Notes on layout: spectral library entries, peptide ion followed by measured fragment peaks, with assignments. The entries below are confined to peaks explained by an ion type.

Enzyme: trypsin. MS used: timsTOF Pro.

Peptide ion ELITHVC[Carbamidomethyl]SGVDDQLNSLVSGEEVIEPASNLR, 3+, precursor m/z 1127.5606
414.231	3	internal-NSLV
489.276	5	y4
576.308	2	b5-18
657.365	90	y6
691.849	2	y13-18^2
693.391	3	b6
775.363	5	b14-18^2
786.407	53	y7
806.928	3	y15^2
853.420	2	b7
899.491	22	y8
932.443	17	b17-18^2
998.557	6	y9
1068.550	2	a10
1096.541	3	b10
1256.646	2	y11
1313.667	5	y12
1400.692	13	y13
1499.770	13	y14
1681.791	8	b15
1881.894	17	b17
1980.960	31	b18
2068.006	21	b19
2383.096	26	b22
2441.211	4	y23
2465.130	9	b23-17
2482.171	50	b23
2577.247	5	b24-18
2595.250	53	b24
2706.282	6	b25-18
2724.291	38	b25
2892.378	5	b27
3380.658	100	precursor
Conf.: 0.99

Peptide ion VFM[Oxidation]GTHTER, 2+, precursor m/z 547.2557
247.146	16	b2
296.133	8	internal-GTH
304.161	6	y2
322.162	9	y5^2
340.159	5	internal-THT
392.189	24	y7-64^2
405.204	4	y3
424.182	6	y7^2
488.252	4	b5-64
497.722	8	y8^2
525.234	6	y4-17
542.265	36	y4
643.313	6	y5
682.324	15	y6-18
683.306	8	y6-17
700.334	100	y6
783.373	88	y7-64
847.373	16	y7
930.438	28	y8-64
Conf.: 0.99

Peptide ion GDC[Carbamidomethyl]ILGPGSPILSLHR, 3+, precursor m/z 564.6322
242.111	10	internal-PGS
333.081	35	b3
446.169	7	b4
512.290	45	y4
567.318	8	y11^2
625.376	90	y5
738.462	10	y6
835.513	100	y7
857.374	6	b9
922.556	5	y8
954.438	1	b10
961.549	4	y9-18
979.568	9	y9
1133.629	8	y11
Conf.: 0.99

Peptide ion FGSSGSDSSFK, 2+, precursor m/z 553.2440
203.066	9	internal-SD
235.105	6	internal-SF
289.113	5	internal-GSSG
294.182	13	y2
347.116	7	internal-SGSD
381.215	29	y3
398.684	5	y8-18^2
468.243	80	y4
566.245	12	y5-17
583.267	35	y5
670.299	27	y6
709.315	9	y7-18
727.324	100	y7
796.339	14	y8-18
814.356	57	y8
901.391	44	y9
940.400	53	y10-18
941.384	6	y10-17
958.405	39	y10
959.411	44	y10+i
Conf.: 0.99